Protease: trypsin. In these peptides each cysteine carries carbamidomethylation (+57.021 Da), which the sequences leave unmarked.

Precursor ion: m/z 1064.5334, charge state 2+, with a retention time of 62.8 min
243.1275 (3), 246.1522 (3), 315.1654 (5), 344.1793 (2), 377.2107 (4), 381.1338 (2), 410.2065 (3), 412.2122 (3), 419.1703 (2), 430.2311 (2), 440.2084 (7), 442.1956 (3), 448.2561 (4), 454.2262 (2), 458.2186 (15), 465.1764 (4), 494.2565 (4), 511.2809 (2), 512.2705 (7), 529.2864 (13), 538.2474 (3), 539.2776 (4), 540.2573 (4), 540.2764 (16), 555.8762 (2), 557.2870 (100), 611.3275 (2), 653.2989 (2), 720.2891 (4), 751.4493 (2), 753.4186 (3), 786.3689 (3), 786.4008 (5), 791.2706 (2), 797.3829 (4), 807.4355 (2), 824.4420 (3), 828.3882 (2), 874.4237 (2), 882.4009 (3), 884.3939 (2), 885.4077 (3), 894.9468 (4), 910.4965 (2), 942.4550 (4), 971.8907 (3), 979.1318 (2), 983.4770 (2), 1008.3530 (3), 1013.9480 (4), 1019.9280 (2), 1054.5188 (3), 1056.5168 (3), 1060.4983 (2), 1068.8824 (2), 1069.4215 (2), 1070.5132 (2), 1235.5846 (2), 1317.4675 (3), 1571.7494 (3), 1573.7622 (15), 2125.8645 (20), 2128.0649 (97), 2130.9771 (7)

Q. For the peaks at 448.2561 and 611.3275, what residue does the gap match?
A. Delta = 163.0714; match: tyrosine (Y) (residue mass 163.0633).

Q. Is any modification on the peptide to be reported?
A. No, none to report.

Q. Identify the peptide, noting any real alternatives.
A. EITNVPVAAYSVSGEYAMVK
How sure: 0.99
Next best: n/a

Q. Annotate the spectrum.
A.
315.1654	int. TNV
344.1793	b3
440.2084	b4-18
448.2561	y4
458.2186	b4
539.2776	b5-18
540.2573	b5-17
557.2870	b5
611.3275	y5
753.4186	b7
786.4008	y15(2+)
797.3829	y7
807.4355	b8-17
824.4420	b8
983.4770	y9
1070.5132	y10
1571.7494	y15

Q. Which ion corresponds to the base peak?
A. The ion b5 accounts for m/z 557.2870: the first 5 residues (EITNV), charge 1+.

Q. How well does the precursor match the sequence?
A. Calculation gives m/z 1064.5352, hence an error of -1.7 ppm.

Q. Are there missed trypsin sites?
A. None present.